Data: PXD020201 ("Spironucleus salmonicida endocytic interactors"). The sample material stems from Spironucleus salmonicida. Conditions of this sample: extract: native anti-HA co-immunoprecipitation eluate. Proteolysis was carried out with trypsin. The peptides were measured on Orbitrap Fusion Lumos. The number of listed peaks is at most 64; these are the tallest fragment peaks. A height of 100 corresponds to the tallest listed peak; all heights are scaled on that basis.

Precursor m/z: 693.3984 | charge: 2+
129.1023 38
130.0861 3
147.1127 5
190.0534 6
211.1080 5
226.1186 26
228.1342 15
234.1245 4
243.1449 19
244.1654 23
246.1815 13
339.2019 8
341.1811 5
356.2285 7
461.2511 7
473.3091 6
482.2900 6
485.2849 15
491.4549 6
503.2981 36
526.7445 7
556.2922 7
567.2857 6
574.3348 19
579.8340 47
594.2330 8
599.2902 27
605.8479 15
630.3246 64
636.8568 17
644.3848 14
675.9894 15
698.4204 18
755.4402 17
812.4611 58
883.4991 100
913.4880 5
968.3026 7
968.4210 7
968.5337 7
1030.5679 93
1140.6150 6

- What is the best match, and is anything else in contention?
  INKFAGGPQQVVK
Confidence: 0.99

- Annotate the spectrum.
  y1-H2O = 129.1023, y1-NH3 = 130.0861, y1 = 147.1127, b2-NH3 = 211.1080, int PQ = 226.1186, b2 = 228.1342, int NK = 243.1449, y2 = 246.1815, b3-NH3 = 339.2019, b3 = 356.2285, int NKFA = 461.2511, y4 = 473.3091, b4-H2O = 485.2849, b4 = 503.2981, b5 = 574.3348, y11++ = 579.8340, y12++ = 636.8568, y6 = 698.4204, y7 = 755.4402, y8 = 812.4611, y9 = 883.4991, b9 = 913.4880, y10 = 1030.5679, b11 = 1140.6150

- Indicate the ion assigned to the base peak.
  m/z: 883.4991 | Ion: y9 | Description: the last 9 residues (AGGPQQVVK), charge 1+

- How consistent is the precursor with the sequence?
  Theory gives m/z 693.3986; the error is then -0.3 ppm.